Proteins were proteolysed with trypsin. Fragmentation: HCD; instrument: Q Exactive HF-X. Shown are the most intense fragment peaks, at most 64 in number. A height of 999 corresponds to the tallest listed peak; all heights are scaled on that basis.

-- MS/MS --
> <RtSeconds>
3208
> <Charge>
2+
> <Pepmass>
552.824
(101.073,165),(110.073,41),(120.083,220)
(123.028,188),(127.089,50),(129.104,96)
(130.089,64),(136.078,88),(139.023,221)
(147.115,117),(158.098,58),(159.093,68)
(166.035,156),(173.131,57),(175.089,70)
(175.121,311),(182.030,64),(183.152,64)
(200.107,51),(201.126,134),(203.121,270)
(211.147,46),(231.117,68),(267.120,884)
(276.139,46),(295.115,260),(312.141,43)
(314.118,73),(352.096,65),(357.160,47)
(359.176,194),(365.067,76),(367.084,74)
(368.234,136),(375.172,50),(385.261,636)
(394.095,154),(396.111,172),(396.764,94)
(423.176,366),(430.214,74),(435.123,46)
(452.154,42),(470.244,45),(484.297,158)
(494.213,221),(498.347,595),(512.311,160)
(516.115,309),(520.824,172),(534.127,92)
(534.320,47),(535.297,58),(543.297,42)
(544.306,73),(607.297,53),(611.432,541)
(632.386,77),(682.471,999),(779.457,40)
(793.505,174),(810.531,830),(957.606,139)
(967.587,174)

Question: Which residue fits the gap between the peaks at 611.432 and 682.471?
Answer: A gap of 71.039 fits alanine (A), residue mass 71.037.

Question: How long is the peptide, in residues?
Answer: The peptide has 9 residues.

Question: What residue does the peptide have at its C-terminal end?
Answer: It is arginine (R).

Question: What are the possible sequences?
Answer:
1) M[Oxidation]FQAILPIR (almost certain, 99%)

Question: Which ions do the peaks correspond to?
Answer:
| m/z | ion |
|---|---|
| 175.12 | y1 +R |
| 385.26 | y3 +PI |
| 498.35 | y4 +L |
| 611.43 | y5 +I |
| 682.47 | y6 +A |
| 810.53 | y7 +Q |
| 957.61 | y8 +F |
| 295.12 | b2 +M[Oxidation]F |
| 423.18 | b3 +Q |
| 494.21 | b4 +A |
| 607.30 | b5 +I |
| 368.23 | y3-NH3 |
| 793.51 | y7-NH3 |
| 231.12 | b2-CH4SO |
| 359.18 | b3-CH4SO |
| 430.21 | b4-CH4SO |
| 543.30 | b5-CH4SO |
| 267.12 | a2 |
| 520.82 | p-CH4SO^2 |
| 544.31 | p-NH3^2 |
| 183.15 | int(LP-CO) |
| 200.11 | int(QA) |
| 211.15 | int(LP) |
| 276.14 | int(FQ) |
| 101.07 | imm Q |
| 120.08 | imm F |

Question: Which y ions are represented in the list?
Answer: y1, y3, y4, y5, y6, y7 and y8.

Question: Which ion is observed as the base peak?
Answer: m/z 682.471 represents y6, namely the last 6 residues (AILPIR), charge 1+.

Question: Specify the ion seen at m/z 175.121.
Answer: m/z 175.121, ion y1, the last residue (R), charge 1+.

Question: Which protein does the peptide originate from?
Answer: DNA gyrase subunit B (gyrB, A0A1D2L125, Brochothrix thermosphacta), residues 451 to 459.